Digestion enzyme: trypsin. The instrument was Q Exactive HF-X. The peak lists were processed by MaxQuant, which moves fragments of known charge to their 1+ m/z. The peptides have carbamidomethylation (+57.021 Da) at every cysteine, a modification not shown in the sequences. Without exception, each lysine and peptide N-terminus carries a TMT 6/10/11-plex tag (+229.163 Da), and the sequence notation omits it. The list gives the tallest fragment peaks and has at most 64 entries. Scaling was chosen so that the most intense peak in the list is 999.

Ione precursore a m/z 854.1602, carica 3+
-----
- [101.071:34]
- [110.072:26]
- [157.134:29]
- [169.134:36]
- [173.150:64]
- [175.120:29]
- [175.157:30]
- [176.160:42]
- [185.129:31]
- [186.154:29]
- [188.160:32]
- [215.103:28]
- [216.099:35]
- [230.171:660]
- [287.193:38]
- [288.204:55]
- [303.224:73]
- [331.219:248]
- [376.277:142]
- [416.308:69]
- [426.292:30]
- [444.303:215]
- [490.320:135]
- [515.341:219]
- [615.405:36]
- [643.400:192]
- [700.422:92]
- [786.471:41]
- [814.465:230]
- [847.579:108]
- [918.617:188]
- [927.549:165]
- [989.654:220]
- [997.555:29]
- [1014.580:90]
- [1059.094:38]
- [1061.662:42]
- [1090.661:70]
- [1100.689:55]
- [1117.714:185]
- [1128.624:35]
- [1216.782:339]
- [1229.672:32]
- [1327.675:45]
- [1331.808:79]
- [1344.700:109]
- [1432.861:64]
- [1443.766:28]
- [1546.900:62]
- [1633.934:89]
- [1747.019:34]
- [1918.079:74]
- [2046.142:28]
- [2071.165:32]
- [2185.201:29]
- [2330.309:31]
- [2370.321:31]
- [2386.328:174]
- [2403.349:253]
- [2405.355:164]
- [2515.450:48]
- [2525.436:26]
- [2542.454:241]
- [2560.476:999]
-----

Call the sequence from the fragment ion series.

Precursor m/z = 854.1602, charge = 3+, neutral mass = 2559.459 Da.

Series: y; read from: C-terminus; start: water plus a proton (19.018):
y1 376.277: +357.259 = K(+229.16)
y2 490.320: +114.043 = N
y3 847.579: +357.259 = K(+229.16)
y4 918.617: +71.038 = A
y5 989.654: +71.037 = A
y6 1117.714: +128.060 = Q
y7 1216.782: +99.068 = V
y8 1331.808: +115.026 = D
y9 1432.861: +101.053 = T
y10 1546.900: +114.039 = N
y11 1633.934: +87.034 = S
y12 1747.019: +113.085 = L/I
y14 1918.079: +171.060 = a gap consistent with G + N
y15 2046.142: +128.063 = Q
From the end of the y ladder to the whole peptide (MH+): 514.32 = a gap consistent with E + R, or V + W, after taking off the terminal +229.16

b ladder, starting at 1.007 for a proton, read from the N-terminus:
b1 331.219: +330.212 = T with the terminal +229.16
b2 444.303: +113.084 = L/I
b3 515.341: +71.038 = A
b4 643.400: +128.059 = Q
b5 700.422: +57.022 = G
b6 814.465: +114.043 = N
b7 927.549: +113.084 = L/I
b8 1014.580: +87.031 = S
b9 1128.624: +114.044 = N
b10 1229.672: +101.048 = T
b11 1344.700: +115.028 = D
b12 1443.766: +99.066 = V
b ion 2071.165: +627.399 = an unread stretch
b ion 2185.201: +114.036 = N
Difference between MH+ less water and the last b ion: 357.25 = K(+229.16)

The peptide in the match is TIAQGNLSNTDVQAAKNK, at 2559.459 Da by calculation. The mass differences alone cannot distinguish L from I.

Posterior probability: 0.99
Annotated peaks:
* 101.07 = imm(Q)
* 157.13 = int(IA-CO)
* 185.13 = int(IA)
* 215.10 = int(DV)
* 216.10 = int(NT)
* 230.17 = cleaved tag
* 303.22 = a1
* 331.22 = b1
* 376.28 = y1
* 416.31 = a2
* 426.29 = b2-H2O
* 444.30 = b2
* 490.32 = y2
* 515.34 = b3
* 615.41 = a4
* 643.40 = b4
* 700.42 = b5
* 786.47 = a6
* 814.47 = b6
* 847.58 = y3
* 918.62 = y4
* 927.55 = b7
* 989.65 = y5
* 997.56 = b8-NH3
* 1014.58 = b8
* 1059.09 = y16^2
* 1100.69 = y6-NH3
* 1117.71 = y6
* 1128.62 = b9
* 1216.78 = y7
* 1229.67 = b10
* 1327.68 = b11-NH3
* 1331.81 = y8
* 1344.70 = b11
* 1432.86 = y9
* 1443.77 = b12
* 1546.90 = y10
* 1633.93 = y11
* 1747.02 = y12
* 1918.08 = y14
* 2046.14 = y15
* 2071.17 = b16
* 2185.20 = b17
* 2560.48 = prec